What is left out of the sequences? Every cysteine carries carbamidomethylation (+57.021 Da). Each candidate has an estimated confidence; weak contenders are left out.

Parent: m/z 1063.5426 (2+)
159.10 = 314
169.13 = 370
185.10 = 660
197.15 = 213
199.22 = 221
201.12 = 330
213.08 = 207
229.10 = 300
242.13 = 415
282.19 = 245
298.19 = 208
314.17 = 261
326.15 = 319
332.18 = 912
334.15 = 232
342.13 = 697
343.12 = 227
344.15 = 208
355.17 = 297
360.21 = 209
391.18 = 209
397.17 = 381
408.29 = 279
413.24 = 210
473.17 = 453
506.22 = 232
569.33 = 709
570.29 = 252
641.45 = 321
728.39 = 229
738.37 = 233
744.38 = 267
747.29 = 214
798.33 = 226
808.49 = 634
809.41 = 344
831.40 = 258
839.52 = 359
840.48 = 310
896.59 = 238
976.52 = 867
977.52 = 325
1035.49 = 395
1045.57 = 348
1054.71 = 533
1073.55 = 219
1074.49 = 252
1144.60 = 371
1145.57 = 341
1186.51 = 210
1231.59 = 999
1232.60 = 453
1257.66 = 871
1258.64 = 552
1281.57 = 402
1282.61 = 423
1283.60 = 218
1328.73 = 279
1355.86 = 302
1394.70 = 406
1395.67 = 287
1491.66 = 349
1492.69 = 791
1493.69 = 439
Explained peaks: 242.13 y2; 569.33 y5; 808.49 y8; 976.52 y10; 1257.66 y13; 1328.73 y14; 229.10 b2; 344.15 b3; 473.17 b4; 798.33 b7; 326.15 b3-18; 201.12 a2; 1054.71 parent-18(2+); 809.41 y8 iso1; 977.52 y10 iso1; 1258.64 y13 iso1
Best hit: MPDEPVEAPALPAPAAPMVSK[Label:13C(6)15N(2)]
Assignment confidence: confident, 99%
Mods: a heavy SILAC label on K21 | Theoretical neutral mass: 2125.0679 Da | Bond coverage: 9 of 20 | Neutral mass: 2125.071 Da | Order not fixed by the main ion series: M1-P2, P5-E7, P9-L11, P12-A13, P14-A16, P17-V19, S20-K21

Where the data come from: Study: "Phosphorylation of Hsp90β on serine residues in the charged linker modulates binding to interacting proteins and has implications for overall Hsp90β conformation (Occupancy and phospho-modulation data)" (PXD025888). Sample species: Homo sapiens. Instrument of acquisition: Orbitrap Fusion. Fragment tolerance: 0.5 m/z.